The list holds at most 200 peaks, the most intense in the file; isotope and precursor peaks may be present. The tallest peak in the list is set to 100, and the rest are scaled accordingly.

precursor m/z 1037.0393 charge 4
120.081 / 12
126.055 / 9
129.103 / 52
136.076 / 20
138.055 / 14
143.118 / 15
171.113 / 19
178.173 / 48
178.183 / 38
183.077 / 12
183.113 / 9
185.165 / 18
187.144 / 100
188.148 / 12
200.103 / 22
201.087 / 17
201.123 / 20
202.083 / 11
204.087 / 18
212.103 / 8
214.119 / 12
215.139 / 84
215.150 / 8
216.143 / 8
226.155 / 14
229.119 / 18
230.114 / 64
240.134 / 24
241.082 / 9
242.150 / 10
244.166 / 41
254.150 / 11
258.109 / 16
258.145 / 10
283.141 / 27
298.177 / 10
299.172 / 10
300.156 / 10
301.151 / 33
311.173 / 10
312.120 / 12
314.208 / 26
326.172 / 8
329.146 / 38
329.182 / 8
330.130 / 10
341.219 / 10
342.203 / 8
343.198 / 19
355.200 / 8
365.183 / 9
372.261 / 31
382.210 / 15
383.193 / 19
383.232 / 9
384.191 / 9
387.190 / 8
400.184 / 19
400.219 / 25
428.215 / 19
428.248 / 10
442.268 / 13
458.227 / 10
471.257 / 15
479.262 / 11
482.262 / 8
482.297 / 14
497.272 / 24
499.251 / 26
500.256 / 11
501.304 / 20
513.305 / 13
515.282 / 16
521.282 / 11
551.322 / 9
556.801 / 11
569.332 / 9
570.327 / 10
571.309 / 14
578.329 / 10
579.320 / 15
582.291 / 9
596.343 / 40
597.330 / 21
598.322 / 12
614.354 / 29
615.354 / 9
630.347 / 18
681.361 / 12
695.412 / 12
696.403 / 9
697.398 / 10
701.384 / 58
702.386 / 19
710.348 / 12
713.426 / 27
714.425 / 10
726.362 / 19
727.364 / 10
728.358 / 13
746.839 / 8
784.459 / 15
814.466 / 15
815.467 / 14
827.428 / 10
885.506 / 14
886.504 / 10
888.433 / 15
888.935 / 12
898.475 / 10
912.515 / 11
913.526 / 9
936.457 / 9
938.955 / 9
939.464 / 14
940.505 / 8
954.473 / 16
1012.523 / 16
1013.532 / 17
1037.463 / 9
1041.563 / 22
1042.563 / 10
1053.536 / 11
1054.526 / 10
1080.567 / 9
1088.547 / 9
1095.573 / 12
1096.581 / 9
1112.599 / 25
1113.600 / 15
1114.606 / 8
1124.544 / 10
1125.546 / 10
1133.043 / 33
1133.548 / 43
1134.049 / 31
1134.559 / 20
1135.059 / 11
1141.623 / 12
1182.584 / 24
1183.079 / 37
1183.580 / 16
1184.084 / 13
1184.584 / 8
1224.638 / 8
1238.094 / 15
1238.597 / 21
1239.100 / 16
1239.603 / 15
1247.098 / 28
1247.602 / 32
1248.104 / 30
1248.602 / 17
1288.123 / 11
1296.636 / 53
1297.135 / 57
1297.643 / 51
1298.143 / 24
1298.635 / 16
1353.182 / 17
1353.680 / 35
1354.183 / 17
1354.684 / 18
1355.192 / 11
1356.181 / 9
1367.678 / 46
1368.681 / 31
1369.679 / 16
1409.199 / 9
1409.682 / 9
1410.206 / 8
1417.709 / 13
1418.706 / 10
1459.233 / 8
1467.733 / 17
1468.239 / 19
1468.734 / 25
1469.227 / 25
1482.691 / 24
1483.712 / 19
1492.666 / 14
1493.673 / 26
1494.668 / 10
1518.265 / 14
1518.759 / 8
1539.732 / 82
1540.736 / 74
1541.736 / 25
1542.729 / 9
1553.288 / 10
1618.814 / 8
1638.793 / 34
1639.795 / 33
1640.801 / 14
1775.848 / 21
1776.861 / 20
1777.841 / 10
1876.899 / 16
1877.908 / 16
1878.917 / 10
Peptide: TLVNSVVAQEAVTQIVEVGTMVTHVGDEN(-nh3)GQAAIAEEKPK
Estimated confidence: fair, 70%
Measured neutral mass: 4144.128 Da
Interpreted peaks: [(129.103, "y1-H2O+"), (143.118, "int VA-CO"), (171.113, "int VA"), (183.077, "int EA-H2O"), (183.113, "int VT-H2O"), (187.144, "a2+"), (188.148, "a2+ isotope"), (200.103, "int AQ"), (201.087, "int EA"), (201.123, "int VT"), (202.083, "int NS"), (212.103, "int TQ-H2O"), (214.119, "int VN"), (215.139, "b2+"), (216.143, "b2+ isotope"), (226.155, "y2-H2O+"), (229.119, "int VE"), (230.114, "int TQ"), (240.134, "int EK-H2O"), (242.150, "y4-H2O++"), (244.166, "y2+"), (258.109, "int QE"), (258.145, "int EK"), (283.141, "int VNS-H2O"), (299.172, "int VAQ"), (300.156, "int EAV"), (301.151, "int VNS"), (311.173, "int VTQ-H2O"), (312.120, "int AEE-H2O"), (314.208, "b3+"), (329.146, "int AQE"), (329.182, "int VTQ"), (330.130, "int AEE"), (341.219, "int QIV"), (342.203, "int IVE"), (343.198, "int TQI"), (355.200, "int EKP"), (372.261, "y3+"), (387.190, "int EEK"), (400.184, "int AQEA"), (400.219, "int VNSV"), (428.215, "int VAQE"), (428.248, "b4+"), (442.268, "int VTQI"), (458.227, "int AEEK"), (497.272, "b5-H2O+"), (501.304, "y4+"), (515.282, "b5+"), (571.309, "y11++"), (596.343, "b6-H2O+"), (597.330, "b6-NH3+"), (614.354, "b6+"), (615.354, "b6+ isotope"), (630.347, "y5+"), (695.412, "b7-H2O+"), (696.403, "b7-NH3+"), (701.384, "y6+"), (702.386, "y6+ isotope"), (713.426, "b7+"), (714.425, "b7+ isotope"), (784.459, "b8+"), (814.466, "y7+"), (815.467, "y7+ isotope"), (885.506, "y8+"), (886.504, "y8+ isotope"), (888.433, "y17++"), (888.935, "y17++ isotope"), (912.515, "b9+"), (913.526, "b9+ isotope"), (938.955, "y18++"), (939.464, "y18++ isotope"), (1041.563, "b10+"), (1042.563, "b10+ isotope"), (1095.573, "b11-NH3+"), (1096.581, "b11-NH3+ isotope"), (1112.599, "b11+"), (1113.600, "b11+ isotope"), (1114.606, "b11+ 2nd isotope"), (1124.544, "y22-NH3++"), (1133.043, "y22++"), (1133.548, "y22++ isotope"), (1134.049, "y22++ 2nd isotope"), (1134.559, "y22++ 3rd isotope"), (1141.623, "y11+"), (1182.584, "y23++"), (1183.079, "y23++ isotope"), (1183.580, "y23++ 2nd isotope"), (1184.084, "y23++ 3rd isotope"), (1238.094, "y24-H2O++"), (1238.597, "y24-H2O++ isotope"), (1239.100, "y24-H2O++ 2nd isotope"), (1239.603, "y24-H2O++ 3rd isotope"), (1247.098, "y24++"), (1247.602, "y24++ isotope"), (1248.104, "y24++ 2nd isotope"), (1248.602, "y24++ 3rd isotope"), (1288.123, "y25-NH3++"), (1296.636, "y25++"), (1297.135, "y25++ isotope"), (1297.643, "y25++ 2nd isotope"), (1298.143, "y25++ 3rd isotope"), (1353.182, "y26++"), (1353.680, "y26++ isotope"), (1354.183, "y26++ 2nd isotope"), (1354.684, "y26++ 3rd isotope"), (1367.678, "y13+"), (1368.681, "y13+ isotope"), (1369.679, "y13+ 2nd isotope"), (1459.233, "y28-NH3++"), (1467.733, "y28++"), (1468.239, "y28++ isotope"), (1468.734, "y28++ 2nd isotope"), (1469.227, "y28++ 3rd isotope"), (1482.691, "y14+"), (1539.732, "y15+"), (1540.736, "y15+ isotope"), (1541.736, "y15+ 2nd isotope"), (1542.729, "y15+ 3rd isotope"), (1638.793, "y16+"), (1639.795, "y16+ isotope"), (1640.801, "y16+ 2nd isotope"), (1775.848, "y17+"), (1776.861, "y17+ isotope"), (1876.899, "y18+"), (1877.908, "y18+ isotope"), (1878.917, "y18+ 2nd isotope")]

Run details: Proteolysis: trypsin. Run on Orbitrap Fusion Lumos, fragmented with HCD.